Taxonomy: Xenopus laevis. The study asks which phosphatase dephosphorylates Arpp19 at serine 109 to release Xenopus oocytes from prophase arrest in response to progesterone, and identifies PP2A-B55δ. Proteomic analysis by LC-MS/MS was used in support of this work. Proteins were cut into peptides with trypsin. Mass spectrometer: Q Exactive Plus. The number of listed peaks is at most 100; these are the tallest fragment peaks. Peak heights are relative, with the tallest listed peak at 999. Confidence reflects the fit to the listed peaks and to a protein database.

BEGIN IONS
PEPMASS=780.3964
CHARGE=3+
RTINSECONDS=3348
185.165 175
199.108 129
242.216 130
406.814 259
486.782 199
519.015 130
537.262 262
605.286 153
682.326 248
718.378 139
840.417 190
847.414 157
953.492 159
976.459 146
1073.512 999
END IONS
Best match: IVGVDPDGSILAEPEELNQTDK - 90%
Modifications: none; Chemical formula: C100H163N25O39; Monoisotopic mass: 2338.1540 Da; Bond coverage: 7 of 21; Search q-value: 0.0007; Stretches of unproven order: I1-S9, L11-E13, N18-K22
Fragment assignments: a2 (185.17), y9++ (537.26), y5 (605.29), y6 (718.38), b9 (840.42), y7 (847.41), b10 (953.49), y8 (976.46), y9 (1073.51)